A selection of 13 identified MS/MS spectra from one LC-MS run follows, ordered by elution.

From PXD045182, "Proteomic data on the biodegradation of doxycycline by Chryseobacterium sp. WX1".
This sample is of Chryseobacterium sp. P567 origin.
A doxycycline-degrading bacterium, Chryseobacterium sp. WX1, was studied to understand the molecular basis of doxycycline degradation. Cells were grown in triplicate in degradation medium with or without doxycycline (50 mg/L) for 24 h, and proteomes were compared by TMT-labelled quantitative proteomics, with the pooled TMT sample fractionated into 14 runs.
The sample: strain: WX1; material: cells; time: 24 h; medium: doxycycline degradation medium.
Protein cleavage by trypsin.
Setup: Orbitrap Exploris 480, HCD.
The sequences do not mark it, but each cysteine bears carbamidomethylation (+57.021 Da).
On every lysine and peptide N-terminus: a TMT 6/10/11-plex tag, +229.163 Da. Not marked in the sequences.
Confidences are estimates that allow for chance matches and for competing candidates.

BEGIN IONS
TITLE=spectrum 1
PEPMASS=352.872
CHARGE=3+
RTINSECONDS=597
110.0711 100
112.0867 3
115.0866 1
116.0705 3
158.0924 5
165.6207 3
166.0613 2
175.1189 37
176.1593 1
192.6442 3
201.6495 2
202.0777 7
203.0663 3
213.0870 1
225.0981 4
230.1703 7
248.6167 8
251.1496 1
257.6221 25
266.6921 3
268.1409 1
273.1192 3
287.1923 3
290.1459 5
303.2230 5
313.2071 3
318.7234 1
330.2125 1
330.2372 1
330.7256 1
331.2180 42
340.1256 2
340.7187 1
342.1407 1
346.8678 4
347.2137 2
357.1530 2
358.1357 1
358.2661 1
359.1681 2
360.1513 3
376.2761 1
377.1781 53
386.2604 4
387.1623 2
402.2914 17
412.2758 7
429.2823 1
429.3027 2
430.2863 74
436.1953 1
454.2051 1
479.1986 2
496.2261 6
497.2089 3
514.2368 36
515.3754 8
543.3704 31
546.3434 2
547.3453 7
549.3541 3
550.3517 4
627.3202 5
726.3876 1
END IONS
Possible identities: {"TVIHSDR": "99%"}
Calculated monoisotopic mass: 1055.5926 Da; Matched intensity: 87%; Bond coverage: 6 of 6
Fragment annotation: y1+ = 175.1189; y2+ = 290.1459; y3+ = 377.1781; y4+ = 514.2368; y4++ = 257.6221; y5+ = 627.3202; y6+ = 726.3876; b1+ = 331.2180; b2+ = 430.2863; b3+ = 543.3704; b4++ = 340.7187; y1-NH3+ = 158.0924; y2-NH3+ = 273.1192; y3-H2O+ = 359.1681; y3-NH3+ = 360.1513; y4-H2O+ = 496.2261; y4-NH3+ = 497.2089; y4-H2O++ = 248.6167; b2-H2O+ = 412.2758; a1+ = 303.2230; a2+ = 402.2914; a3+ = 515.3754; p-H2O+++ = 346.8678; internal-SD = 203.0663; internal-HS = 225.0981; internal-IH = 251.1496; internal-HSD = 340.1256; H immonium = 110.0711; R-NH3 immonium = 112.0867; cleaved tag = 230.1703

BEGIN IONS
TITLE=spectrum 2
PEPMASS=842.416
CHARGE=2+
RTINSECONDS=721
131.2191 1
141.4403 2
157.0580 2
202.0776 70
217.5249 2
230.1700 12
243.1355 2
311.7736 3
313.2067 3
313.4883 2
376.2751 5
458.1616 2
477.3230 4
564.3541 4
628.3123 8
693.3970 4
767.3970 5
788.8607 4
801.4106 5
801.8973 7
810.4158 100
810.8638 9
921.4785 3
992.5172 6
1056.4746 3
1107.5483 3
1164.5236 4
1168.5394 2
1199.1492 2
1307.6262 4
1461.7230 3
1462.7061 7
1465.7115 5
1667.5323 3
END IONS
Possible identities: {"M(+15.99)AEDANNESTK": "90%"}
Calculated monoisotopic mass: 1682.8187 Da; Matched intensity: 52%; Bond coverage: 8 of 10
Fragment annotation: y1+ = 376.2751; y2+ = 477.3230; y3+ = 564.3541; y4+ = 693.3970; y6+ = 921.4785; y7+ = 992.5172; y8+ = 1107.5483; y10+ = 1307.6262; b4-CH4SO+ = 628.3123; b8-CH4SO+ = 1056.4746; p-CH4SO++ = 810.4158; cleaved tag = 230.1700

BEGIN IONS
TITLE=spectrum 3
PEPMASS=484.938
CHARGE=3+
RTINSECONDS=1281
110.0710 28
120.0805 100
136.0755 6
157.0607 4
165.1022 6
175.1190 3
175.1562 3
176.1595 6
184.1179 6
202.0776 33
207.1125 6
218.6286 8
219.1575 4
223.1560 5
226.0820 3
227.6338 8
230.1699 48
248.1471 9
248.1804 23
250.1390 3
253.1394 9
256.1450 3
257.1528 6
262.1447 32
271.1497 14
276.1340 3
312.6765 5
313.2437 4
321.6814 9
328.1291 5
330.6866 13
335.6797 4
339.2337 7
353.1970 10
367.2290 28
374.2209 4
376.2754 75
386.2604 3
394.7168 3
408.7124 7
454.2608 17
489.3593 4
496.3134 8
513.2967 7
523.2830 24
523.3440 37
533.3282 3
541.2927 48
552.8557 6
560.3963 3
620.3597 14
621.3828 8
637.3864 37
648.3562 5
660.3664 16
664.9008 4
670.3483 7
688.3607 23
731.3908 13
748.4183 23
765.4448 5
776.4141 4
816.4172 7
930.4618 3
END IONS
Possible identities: {"HSSFQNFK": "99%"}
Calculated monoisotopic mass: 1451.7927 Da; Matched intensity: 72%; Bond coverage: 7 of 7
Fragment annotation: y1+ = 376.2754; y2+ = 523.3440; y3+ = 637.3864; y4+ = 765.4448; b1+ = 367.2290; b1++ = 184.1179; b2+ = 454.2608; b2++ = 227.6338; b3+ = 541.2927; b3++ = 271.1497; b4+ = 688.3607; b5+ = 816.4172; b5++ = 408.7124; b6+ = 930.4618; y3-NH3+ = 620.3597; y4-NH3+ = 748.4183; b2-H2O++ = 218.6286; b3-H2O+ = 523.2830; b3-H2O++ = 262.1447; b4-H2O+ = 670.3483; b4-H2O++ = 335.6797; a1+ = 339.2337; a3+ = 513.2967; a4+ = 660.3664; internal-FQ = 276.1340; H immonium = 110.0710; F immonium = 120.0805; cleaved tag = 230.1699

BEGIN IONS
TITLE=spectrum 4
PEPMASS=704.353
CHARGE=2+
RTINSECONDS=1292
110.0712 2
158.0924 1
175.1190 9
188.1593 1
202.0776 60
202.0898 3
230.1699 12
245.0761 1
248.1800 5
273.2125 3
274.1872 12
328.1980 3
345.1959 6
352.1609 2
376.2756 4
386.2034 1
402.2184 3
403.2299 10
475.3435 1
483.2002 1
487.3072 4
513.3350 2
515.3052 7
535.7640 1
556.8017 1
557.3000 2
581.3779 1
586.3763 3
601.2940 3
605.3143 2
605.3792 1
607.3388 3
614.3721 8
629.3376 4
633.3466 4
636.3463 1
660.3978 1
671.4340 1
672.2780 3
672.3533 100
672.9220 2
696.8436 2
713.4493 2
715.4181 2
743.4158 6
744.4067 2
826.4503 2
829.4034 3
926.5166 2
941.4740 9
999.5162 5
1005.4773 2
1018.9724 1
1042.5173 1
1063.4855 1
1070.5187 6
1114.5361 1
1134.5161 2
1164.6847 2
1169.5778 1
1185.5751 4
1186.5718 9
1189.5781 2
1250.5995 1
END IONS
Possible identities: {"DGIVEM(+15.99)DEVR": "99%"}
Calculated monoisotopic mass: 1406.6914 Da; Matched intensity: 59%; Bond coverage: 8 of 9
Fragment annotation: y1+ = 175.1190; y2+ = 274.1872; y3+ = 403.2299; b1+ = 345.1959; b2+ = 402.2184; b3+ = 515.3052; b4+ = 614.3721; b5+ = 743.4158; b7+ = 1005.4773; b8+ = 1134.5161; y1-NH3+ = 158.0924; y3-NH3+ = 386.2034; y5-CH4SO+ = 601.2940; y7-CH4SO+ = 829.4034; y9-CH4SO+ = 999.5162; b6-CH4SO+ = 826.4503; b7-CH4SO+ = 941.4740; b8-CH4SO+ = 1070.5187; a3+ = 487.3072; a4+ = 586.3763; a5+ = 715.4181; p-CH4SO++ = 672.3533; cleaved tag = 230.1699

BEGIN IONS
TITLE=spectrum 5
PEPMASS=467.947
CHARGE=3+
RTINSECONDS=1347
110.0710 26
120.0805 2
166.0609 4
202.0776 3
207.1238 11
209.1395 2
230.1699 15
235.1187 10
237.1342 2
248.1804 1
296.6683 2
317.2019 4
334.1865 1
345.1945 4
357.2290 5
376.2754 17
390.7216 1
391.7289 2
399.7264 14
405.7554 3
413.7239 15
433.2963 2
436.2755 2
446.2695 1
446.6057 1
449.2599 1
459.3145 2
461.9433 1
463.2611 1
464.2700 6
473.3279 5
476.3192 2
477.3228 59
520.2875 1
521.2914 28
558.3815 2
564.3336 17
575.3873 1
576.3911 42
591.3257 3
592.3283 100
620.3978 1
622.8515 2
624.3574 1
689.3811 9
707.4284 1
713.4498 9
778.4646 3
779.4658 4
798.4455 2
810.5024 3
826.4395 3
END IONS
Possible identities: {"SFGAPHVTK": "99%"}
Calculated monoisotopic mass: 1400.8182 Da; Matched intensity: 87%; Bond coverage: 8 of 8
Fragment annotation: y1+ = 376.2754; y2+ = 477.3228; y3+ = 576.3911; y4+ = 713.4498; y4++ = 357.2290; y5+ = 810.5024; y5++ = 405.7554; b1+ = 317.2019; b2+ = 464.2700; b3+ = 521.2914; b4+ = 592.3283; b5+ = 689.3811; b6+ = 826.4395; b6++ = 413.7239; b7++ = 463.2611; y2-H2O+ = 459.3145; y3-H2O+ = 558.3815; a2+ = 436.2755; a4+ = 564.3336; a6+ = 798.4455; p-H2O+++ = 461.9433; internal-PH-CO = 207.1238; internal-HV-CO = 209.1395; internal-PH = 235.1187; internal-HV = 237.1342; internal-PHV = 334.1865; H immonium = 110.0710; F immonium = 120.0805; cleaved tag = 230.1699

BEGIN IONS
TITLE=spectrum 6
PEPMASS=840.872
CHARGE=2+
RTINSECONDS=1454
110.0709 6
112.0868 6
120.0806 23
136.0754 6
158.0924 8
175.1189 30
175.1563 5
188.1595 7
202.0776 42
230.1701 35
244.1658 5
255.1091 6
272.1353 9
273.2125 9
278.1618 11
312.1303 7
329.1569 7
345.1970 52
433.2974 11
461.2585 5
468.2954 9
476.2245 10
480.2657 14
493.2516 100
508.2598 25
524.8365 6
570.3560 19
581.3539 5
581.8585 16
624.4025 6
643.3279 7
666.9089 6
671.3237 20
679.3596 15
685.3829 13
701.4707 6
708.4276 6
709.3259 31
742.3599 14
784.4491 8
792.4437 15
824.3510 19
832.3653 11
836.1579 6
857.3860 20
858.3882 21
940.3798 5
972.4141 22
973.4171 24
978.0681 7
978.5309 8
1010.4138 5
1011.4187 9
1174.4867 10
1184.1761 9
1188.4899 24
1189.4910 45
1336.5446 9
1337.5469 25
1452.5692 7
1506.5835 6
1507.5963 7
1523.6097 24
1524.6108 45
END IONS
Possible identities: {"DYYADDTDFGNR": "99%"}
Calculated monoisotopic mass: 1679.7266 Da; Matched intensity: 54%; Bond coverage: 8 of 11
Fragment annotation: y1+ = 175.1189; y4+ = 493.2516; y6+ = 709.3259; y7+ = 824.3510; y9+ = 1010.4138; y11+ = 1336.5446; b1+ = 345.1970; b2+ = 508.2598; b3+ = 671.3237; b4+ = 742.3599; b5+ = 857.3860; b6+ = 972.4141; b8+ = 1188.4899; y1-NH3+ = 158.0924; y2-NH3+ = 272.1353; y3-NH3+ = 329.1569; y4-NH3+ = 476.2245; a2+ = 480.2657; a3+ = 643.3279; R-NH3 immonium = 112.0868; F immonium = 120.0806; Y immonium = 136.0754; cleaved tag = 230.1701; b5+ 13C = 858.3882; b6+ 13C = 973.4171

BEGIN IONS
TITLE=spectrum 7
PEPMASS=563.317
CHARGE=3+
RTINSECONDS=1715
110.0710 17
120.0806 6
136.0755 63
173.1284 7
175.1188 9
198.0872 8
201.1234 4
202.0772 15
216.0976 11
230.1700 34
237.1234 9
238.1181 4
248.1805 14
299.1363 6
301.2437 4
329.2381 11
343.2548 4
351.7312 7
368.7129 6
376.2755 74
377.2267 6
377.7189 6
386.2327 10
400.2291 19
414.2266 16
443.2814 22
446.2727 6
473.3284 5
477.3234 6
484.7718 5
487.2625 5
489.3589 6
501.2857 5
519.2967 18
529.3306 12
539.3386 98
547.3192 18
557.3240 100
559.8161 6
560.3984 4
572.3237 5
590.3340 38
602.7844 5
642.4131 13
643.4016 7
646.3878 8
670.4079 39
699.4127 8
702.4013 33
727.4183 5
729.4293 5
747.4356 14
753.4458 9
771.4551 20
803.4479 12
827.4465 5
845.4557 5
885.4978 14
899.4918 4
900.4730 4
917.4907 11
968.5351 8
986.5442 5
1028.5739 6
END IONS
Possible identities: {"VNNLTNTYYK": "99%"}
Calculated monoisotopic mass: 1686.9347 Da; Matched intensity: 63%; Bond coverage: 9 of 9
Fragment annotation: y1+ = 376.2755; y2+ = 539.3386; y3+ = 702.4013; y4+ = 803.4479; y5+ = 917.4907; b1+ = 329.2381; b2+ = 443.2814; b3+ = 557.3240; b4+ = 670.4079; b5+ = 771.4551; b6+ = 885.4978; b7+ = 986.5442; y5-NH3+ = 900.4730; b5-H2O+ = 753.4458; b7-H2O+ = 968.5351; a1+ = 301.2437; a3+ = 529.3306; a4+ = 642.4131; internal-TN-H2O = 198.0872; internal-TN = 216.0976; Y immonium = 136.0755; cleaved tag = 230.1700

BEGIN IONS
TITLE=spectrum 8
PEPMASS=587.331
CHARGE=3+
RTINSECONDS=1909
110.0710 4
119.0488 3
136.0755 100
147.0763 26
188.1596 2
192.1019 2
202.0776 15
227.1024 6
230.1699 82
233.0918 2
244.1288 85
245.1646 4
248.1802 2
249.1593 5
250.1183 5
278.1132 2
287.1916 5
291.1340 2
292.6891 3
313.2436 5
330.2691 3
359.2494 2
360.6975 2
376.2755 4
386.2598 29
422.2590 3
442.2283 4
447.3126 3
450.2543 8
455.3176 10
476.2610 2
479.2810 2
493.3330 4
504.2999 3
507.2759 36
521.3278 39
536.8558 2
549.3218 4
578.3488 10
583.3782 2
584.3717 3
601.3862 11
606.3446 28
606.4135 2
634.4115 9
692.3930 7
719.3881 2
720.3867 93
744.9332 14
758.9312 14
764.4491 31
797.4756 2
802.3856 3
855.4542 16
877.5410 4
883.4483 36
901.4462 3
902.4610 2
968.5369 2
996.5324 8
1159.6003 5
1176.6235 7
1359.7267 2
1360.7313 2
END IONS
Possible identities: {"GYGVNYIYKPQ": "99%"}
Calculated monoisotopic mass: 1758.9711 Da; Matched intensity: 82%; Bond coverage: 10 of 10
Fragment annotation: y1+ = 147.0763; y2+ = 244.1288; y3+ = 601.3862; y4+ = 764.4491; y5+ = 877.5410; b1+ = 287.1916; b2+ = 450.2543; b3+ = 507.2759; b4+ = 606.3446; b5+ = 720.3867; b6+ = 883.4483; b7+ = 996.5324; b8+ = 1159.6003; b9++ = 758.9312; y2-NH3+ = 227.1024; y3-H2O+ = 583.3782; a2+ = 422.2590; a3+ = 479.2810; a4+ = 578.3488; a5+ = 692.3930; a6+ = 855.4542; a7+ = 968.5369; internal-NY-CO = 250.1183; internal-NY = 278.1132; internal-KP = 455.3176; internal-YK-CO = 493.3330; internal-YK = 521.3278; internal-IYK = 634.4115; internal-YIYK = 797.4756; Y immonium = 136.0755; cleaved tag = 230.1699

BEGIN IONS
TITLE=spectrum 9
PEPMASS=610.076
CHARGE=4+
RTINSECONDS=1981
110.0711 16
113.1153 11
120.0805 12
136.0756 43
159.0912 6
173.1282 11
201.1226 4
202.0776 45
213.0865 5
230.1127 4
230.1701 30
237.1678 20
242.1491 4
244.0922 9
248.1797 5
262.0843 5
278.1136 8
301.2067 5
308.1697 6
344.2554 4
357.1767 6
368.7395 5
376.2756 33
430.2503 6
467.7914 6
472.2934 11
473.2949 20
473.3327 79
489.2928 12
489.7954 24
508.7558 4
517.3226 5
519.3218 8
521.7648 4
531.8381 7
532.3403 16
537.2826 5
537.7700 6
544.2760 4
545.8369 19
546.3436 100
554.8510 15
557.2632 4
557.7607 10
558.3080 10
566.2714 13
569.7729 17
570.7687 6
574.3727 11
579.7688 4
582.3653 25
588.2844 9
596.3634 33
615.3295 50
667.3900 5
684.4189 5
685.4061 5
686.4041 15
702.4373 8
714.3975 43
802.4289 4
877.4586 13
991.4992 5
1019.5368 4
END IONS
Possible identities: {"AEQGVYNM(+15.99)LDQLQQTPK": "99%"}
Calculated monoisotopic mass: 2436.2725 Da; Matched intensity: 42%; Bond coverage: 12 of 16
Fragment annotation: y1+ = 376.2756; y2+ = 473.3327; y2++ = 237.1678; y3+ = 574.3727; y4+ = 702.4373; y6++ = 472.2934; b1+ = 301.2067; b2+ = 430.2503; b3+ = 558.3080; b4+ = 615.3295; b5+ = 714.3975; b6+ = 877.4586; b7+ = 991.4992; y4-H2O+ = 684.4189; y4-NH3+ = 685.4061; a5+ = 686.4041; internal-LDQ = 357.1767; Y immonium = 136.0756; cleaved tag = 230.1701

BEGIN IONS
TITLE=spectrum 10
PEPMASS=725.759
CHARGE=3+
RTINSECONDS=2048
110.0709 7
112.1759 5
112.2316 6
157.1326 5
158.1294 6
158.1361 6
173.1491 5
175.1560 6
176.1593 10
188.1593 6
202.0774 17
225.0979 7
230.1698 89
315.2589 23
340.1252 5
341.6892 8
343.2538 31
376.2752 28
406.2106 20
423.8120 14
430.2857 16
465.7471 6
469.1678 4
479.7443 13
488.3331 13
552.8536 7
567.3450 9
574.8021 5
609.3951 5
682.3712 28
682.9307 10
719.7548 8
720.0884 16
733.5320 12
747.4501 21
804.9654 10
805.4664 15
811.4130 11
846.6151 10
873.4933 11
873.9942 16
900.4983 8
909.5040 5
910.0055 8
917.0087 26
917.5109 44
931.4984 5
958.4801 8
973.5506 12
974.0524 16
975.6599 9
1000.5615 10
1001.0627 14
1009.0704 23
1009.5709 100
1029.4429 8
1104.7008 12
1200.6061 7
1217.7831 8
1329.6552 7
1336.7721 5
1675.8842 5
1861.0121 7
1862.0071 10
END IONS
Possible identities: {"ISHDEFLEELKK": "99%"}
Calculated monoisotopic mass: 2174.2556 Da; Matched intensity: 66%; Bond coverage: 11 of 11
Fragment annotation: y1+ = 376.2752; y2+ = 733.5320; y3+ = 846.6151; y3++ = 423.8120; y4+ = 975.6599; y4++ = 488.3331; y5+ = 1104.7008; y5++ = 552.8536; y6+ = 1217.7831; y6++ = 609.3951; y7++ = 682.9307; y8++ = 747.4501; y9++ = 804.9654; y10++ = 873.4933; y11++ = 917.0087; b1+ = 343.2538; b2+ = 430.2857; b3+ = 567.3450; b4+ = 682.3712; b4++ = 341.6892; b5+ = 811.4130; b5++ = 406.2106; b6+ = 958.4801; b6++ = 479.7443; b8+ = 1200.6061; b9+ = 1329.6552; b11++ = 900.4983; a1+ = 315.2589; p-H2O+++ = 719.7548; p-NH3+++ = 720.0884; internal-SH = 225.0979; internal-SHD = 340.1252; internal-SHDE = 469.1678; H immonium = 110.0709; cleaved tag = 230.1698; y9++ 13C = 805.4664; y10++ 13C = 873.9942; y11++ 13C = 917.5109

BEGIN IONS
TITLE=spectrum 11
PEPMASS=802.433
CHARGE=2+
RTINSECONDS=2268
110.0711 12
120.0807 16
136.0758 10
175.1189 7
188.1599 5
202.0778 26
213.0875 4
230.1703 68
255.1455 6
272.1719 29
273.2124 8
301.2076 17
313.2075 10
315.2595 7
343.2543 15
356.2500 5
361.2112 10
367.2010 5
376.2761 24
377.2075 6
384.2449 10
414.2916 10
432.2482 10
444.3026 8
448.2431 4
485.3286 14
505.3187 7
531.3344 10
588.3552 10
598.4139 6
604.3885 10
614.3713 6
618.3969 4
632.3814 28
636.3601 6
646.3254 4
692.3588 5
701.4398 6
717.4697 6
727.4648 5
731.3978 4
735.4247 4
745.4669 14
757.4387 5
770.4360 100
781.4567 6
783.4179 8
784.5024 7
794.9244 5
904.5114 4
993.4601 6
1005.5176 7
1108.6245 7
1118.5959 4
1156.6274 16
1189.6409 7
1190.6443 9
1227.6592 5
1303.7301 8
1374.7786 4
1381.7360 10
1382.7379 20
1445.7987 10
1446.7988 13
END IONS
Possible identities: {"M(+15.99)APYIFMEK": "90%"}
Calculated monoisotopic mass: 1602.8556 Da; Matched intensity: 37%; Bond coverage: 5 of 8
Fragment annotation: y1+ = 376.2761; y2+ = 505.3187; y3+ = 636.3601; y7+ = 1156.6274; y8+ = 1227.6592; b1+ = 377.2075; b2+ = 448.2431; b2-CH4SO+ = 384.2449; b6-CH4SO+ = 904.5114; p-CH4SO++ = 770.4360; F immonium = 120.0807; Y immonium = 136.0758; cleaved tag = 230.1703

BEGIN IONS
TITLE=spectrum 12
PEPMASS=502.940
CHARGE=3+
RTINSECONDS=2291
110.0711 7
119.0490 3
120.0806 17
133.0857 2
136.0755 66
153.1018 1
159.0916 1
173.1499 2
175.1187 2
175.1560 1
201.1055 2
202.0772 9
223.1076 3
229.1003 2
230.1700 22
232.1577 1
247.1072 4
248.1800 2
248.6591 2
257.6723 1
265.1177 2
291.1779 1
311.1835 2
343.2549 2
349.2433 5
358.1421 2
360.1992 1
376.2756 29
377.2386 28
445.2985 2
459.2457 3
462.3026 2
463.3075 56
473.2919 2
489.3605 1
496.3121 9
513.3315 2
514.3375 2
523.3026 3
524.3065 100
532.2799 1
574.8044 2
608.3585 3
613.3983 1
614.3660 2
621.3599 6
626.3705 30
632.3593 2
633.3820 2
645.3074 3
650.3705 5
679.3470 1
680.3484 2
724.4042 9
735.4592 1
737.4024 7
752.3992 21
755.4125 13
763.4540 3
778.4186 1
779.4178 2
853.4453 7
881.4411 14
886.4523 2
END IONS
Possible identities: {"FFPMEYSK": "99%"}
Calculated monoisotopic mass: 1505.7994 Da; Matched intensity: 83%; Bond coverage: 7 of 7
Fragment annotation: y1+ = 376.2756; y2+ = 463.3075; y2++ = 232.1577; y3+ = 626.3705; y4+ = 755.4125; y5+ = 886.4523; b1+ = 377.2386; b2+ = 524.3065; b3+ = 621.3599; b4+ = 752.3992; b5+ = 881.4411; y2-H2O+ = 445.2985; y3-H2O+ = 608.3585; y4-H2O+ = 737.4024; a1+ = 349.2433; a2+ = 496.3121; a4+ = 724.4042; a5+ = 853.4453; internal-PM-CO = 201.1055; internal-PM = 229.1003; internal-PME = 358.1421; F immonium = 120.0806; Y immonium = 136.0755; cleaved tag = 230.1700

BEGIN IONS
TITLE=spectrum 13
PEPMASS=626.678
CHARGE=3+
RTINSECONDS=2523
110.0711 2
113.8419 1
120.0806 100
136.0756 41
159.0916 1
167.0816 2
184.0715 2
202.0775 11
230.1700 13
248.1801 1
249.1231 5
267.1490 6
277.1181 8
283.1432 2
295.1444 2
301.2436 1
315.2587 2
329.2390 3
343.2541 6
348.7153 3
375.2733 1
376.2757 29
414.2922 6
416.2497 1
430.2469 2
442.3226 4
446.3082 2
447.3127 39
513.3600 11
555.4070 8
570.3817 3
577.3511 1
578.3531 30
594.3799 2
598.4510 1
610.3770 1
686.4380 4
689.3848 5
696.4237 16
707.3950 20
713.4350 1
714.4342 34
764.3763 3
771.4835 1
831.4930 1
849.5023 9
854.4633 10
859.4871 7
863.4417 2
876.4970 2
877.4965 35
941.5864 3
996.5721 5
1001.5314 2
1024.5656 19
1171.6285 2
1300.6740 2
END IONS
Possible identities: {"IAVGGSYFFEMAK": "99%"}
Calculated monoisotopic mass: 1877.0163 Da; Matched intensity: 88%; Bond coverage: 11 of 12
Fragment annotation: y1+ = 376.2757; y2+ = 447.3127; y3+ = 578.3531; y4+ = 707.3950; y5+ = 854.4633; y6+ = 1001.5314; b1+ = 343.2541; b2+ = 414.2922; b3+ = 513.3600; b4+ = 570.3817; b6+ = 714.4342; b7+ = 877.4965; b8+ = 1024.5656; b9+ = 1171.6285; b10+ = 1300.6740; y4-H2O+ = 689.3848; b6-H2O+ = 696.4237; b7-H2O+ = 859.4871; a1+ = 315.2587; a6+ = 686.4380; a7+ = 849.5023; a8+ = 996.5721; internal-FE-CO = 249.1231; internal-FF-CO = 267.1490; internal-FE = 277.1181; internal-FF = 295.1444; F immonium = 120.0806; Y immonium = 136.0756; cleaved tag = 230.1700